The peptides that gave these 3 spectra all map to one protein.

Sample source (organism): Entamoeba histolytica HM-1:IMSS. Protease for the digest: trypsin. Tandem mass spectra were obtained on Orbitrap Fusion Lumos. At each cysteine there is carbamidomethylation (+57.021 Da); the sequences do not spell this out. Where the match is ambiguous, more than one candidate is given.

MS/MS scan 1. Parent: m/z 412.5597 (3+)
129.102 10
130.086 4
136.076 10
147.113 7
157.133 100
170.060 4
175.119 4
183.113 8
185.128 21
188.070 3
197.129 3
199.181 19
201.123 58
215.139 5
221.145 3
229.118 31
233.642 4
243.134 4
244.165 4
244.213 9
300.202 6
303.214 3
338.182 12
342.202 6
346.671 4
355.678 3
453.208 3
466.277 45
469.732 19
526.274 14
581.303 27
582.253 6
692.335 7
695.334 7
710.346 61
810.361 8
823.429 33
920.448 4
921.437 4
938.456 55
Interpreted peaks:
129.102 → y1-H2O
130.086 → y1-NH3
136.076 → Y immonium
147.113 → y1
157.133 → a2
185.128 → b2
201.123 → int(ID-CO)
215.139 → int(IE-CO)
229.118 → int(ID)
233.642 → y3++
243.134 → int(IE)
303.214 → y2
342.202 → int(LID)
346.671 → y5-H2O++
355.678 → y5++
466.277 → y3
469.732 → y7++
526.274 → y8++
581.303 → y4
692.335 → y5-H2O
710.346 → y5
823.429 → y6
920.448 → y7-H2O
921.437 → y7-NH3
938.456 → y7
Ranked matches:
1) ALIDIEDYRK (prob. 0.99)

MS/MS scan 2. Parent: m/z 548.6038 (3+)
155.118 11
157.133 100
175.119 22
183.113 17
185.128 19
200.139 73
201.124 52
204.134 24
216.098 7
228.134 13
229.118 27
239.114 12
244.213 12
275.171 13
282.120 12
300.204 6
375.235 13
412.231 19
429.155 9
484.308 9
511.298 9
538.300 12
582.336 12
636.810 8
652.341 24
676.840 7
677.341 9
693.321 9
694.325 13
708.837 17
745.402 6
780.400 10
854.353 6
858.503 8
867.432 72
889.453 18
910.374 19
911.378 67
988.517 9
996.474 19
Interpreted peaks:
200.139 → a2
204.134 → y2
228.134 → b2
275.171 → y3
282.120 → int(SGH)
412.231 → y4
429.155 → int(SGHM[Oxidation])
511.298 → y5
582.336 → y6
636.810 → y12++
676.840 → y14-CH4SO++
677.341 → y14-CH4SO++ M+1
708.837 → y14++
745.402 → y7
889.453 → y9
988.517 → y10
Ranked matches:
1) NLSGHM[Oxidation]VGSYAVHAGK (prob. 0.99)

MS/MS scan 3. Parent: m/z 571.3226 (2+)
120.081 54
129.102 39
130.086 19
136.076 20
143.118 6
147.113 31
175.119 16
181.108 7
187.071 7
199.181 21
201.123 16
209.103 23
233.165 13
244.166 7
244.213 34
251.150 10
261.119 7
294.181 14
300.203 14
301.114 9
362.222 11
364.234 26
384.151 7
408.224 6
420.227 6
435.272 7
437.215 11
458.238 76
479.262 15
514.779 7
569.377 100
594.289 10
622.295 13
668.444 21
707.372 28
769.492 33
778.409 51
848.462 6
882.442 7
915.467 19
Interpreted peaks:
120.081 → F immonium
129.102 → y1-H2O
130.086 → y1-NH3
147.113 → y1
181.108 → int(HA-CO)
187.071 → int(DA)
199.181 → a2
209.103 → int(HA)
251.150 → int(LH)
294.181 → y2
301.114 → int(DAN)
364.234 → b3
408.224 → y3
435.272 → b4
437.215 → int(HALD)
458.238 → y8++
479.262 → y4
514.779 → y9++
594.289 → y5
707.372 → y6
778.409 → y7
848.462 → b8
915.467 → y8
Ranked matches:
1) LLHALDANFK (prob. 0.99)

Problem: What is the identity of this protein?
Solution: Methionine aminopeptidase 2 (EHI_126880, C4LWW4).

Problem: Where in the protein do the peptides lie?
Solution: ALIDIEDYRK (93-102), NLSGHMVGSYAVHAGK (262-277), LLHALDANFK (337-346).

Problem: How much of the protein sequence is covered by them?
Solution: 36 out of 413 residues (9%).